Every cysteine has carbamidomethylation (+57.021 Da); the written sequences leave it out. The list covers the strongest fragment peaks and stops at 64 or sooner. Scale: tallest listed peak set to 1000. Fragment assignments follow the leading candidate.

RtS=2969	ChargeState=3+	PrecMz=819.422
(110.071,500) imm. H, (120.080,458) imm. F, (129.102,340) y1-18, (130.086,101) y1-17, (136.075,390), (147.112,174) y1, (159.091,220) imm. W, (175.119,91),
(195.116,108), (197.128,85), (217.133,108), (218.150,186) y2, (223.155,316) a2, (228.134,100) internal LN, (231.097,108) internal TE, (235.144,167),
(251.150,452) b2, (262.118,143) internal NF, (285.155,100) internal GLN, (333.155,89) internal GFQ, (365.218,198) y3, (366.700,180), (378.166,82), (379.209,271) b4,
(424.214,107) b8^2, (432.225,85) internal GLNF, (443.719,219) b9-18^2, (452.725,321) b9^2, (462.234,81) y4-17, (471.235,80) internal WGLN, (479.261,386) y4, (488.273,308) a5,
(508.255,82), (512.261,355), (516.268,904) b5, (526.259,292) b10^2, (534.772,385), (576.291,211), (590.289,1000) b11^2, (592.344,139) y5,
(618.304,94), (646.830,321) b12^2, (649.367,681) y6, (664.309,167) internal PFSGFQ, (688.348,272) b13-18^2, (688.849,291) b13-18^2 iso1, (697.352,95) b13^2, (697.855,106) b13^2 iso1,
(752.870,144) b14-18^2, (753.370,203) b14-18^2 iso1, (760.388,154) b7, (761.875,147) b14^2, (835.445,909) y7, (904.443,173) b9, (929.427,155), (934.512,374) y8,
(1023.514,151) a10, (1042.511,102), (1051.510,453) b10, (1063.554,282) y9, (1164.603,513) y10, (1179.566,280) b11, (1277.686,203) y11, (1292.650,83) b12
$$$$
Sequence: HLGAHPFSGFQLTEVWGLNFAK
Match confidence: 0.50
Also possible: HLGAHPFSGFQITEVWGLNFAK (0.50)
Leucine and isoleucine cannot be told apart here.
Measured neutral mass: 2455.244 Da

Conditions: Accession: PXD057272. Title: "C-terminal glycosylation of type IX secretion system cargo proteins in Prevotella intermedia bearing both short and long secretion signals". The sample is from Prevotella intermedia ATCC 25611 = DSM 20706. The sample: strain: ATCC 25611; medium: brain-heart infusion and tryptic soy broth with hemin, vitamin K and cysteine; time: 24 h growth. Digestion was done with trypsin. Instrument: Orbitrap Fusion Lumos.